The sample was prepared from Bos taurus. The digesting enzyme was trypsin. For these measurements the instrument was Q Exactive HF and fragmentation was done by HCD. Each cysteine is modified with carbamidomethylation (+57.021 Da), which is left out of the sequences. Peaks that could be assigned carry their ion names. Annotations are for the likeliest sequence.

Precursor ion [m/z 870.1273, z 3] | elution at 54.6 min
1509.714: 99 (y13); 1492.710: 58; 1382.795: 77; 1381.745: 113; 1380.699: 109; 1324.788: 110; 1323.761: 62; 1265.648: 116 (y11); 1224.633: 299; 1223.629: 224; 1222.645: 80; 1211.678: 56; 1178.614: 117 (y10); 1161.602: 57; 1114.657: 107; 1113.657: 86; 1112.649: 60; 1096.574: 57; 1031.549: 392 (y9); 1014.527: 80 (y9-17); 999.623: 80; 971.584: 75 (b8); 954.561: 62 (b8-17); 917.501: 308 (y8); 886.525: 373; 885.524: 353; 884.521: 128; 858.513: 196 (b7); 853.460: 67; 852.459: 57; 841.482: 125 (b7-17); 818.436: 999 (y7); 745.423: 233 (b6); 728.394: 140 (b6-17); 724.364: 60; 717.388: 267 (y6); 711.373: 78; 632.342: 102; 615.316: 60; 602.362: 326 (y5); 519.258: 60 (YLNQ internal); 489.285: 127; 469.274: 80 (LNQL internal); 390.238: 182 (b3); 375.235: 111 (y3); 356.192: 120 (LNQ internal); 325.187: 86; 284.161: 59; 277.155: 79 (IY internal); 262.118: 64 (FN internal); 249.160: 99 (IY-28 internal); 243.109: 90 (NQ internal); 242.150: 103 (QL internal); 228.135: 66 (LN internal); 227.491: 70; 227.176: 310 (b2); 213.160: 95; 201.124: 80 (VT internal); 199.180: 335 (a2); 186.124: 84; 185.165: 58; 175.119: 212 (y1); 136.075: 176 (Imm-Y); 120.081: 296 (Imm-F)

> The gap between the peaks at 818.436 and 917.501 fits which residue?
Between the peaks lies a gap of 99.065, matching valine (V), for which the residue mass is 99.068.

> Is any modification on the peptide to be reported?
No.

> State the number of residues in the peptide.
Length: 22 residues.

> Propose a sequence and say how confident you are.
1. IIYLNQLLQEDSFNVTDLNSLR, confident

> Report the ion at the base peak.
mz=818.436; ion=y7; description=the last 7 residues (TDLNSLR), charge 1+

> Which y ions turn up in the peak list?
y1, y3, y5, y6, y7, y8, y9, y10, y11 and y13.

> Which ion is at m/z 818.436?
You are looking at y7 at m/z 818.436, which corresponds to the last 7 residues (TDLNSLR), charge 1+.